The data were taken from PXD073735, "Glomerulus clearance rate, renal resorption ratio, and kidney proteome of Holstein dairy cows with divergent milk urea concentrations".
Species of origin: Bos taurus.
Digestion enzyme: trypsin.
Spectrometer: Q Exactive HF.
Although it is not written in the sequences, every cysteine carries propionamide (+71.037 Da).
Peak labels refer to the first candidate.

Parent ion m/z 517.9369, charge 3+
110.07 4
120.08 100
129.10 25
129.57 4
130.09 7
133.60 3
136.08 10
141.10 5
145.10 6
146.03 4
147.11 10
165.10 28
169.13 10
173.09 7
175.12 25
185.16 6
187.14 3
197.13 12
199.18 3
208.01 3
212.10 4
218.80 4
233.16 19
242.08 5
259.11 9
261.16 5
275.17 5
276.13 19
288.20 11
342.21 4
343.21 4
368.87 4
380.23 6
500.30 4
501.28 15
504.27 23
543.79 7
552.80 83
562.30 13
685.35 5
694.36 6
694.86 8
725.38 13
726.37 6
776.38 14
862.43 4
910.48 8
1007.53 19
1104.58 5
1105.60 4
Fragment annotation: 147.11 is y1; 562.30 is y5; 910.48 is y8; 1007.53 is y9; 504.27 is y9^2; 1104.58 is y10; 552.80 is y10^2; 276.13 is b2; 129.10 is y1-18; 130.09 is y1-17; 694.36 is y13-17^2; 259.11 is b2-17; 145.10 is internal TA-28; 173.09 is internal TA; 212.10 is internal PN; 120.08 is imm(F); 136.08 is imm(Y); 694.86 is y13-17^2+i
Match: FQTAPPGKYPNGFK (probable, 90%)
Modified residues: none
Molecular formula: C74H106N18O19
Calculated monoisotopic mass: 1550.7882 Da
Precursor error: +0.5 ppm
Intensity explained: 59%
Protein: Mitochondrial carnitine/acylcarnitine carrier protein (SLC25A20, Q3SZA4)
Position in protein: 237-250
Residues the ladder does not order: F1-Q2, T3-A4, G7-Y9, P10-F13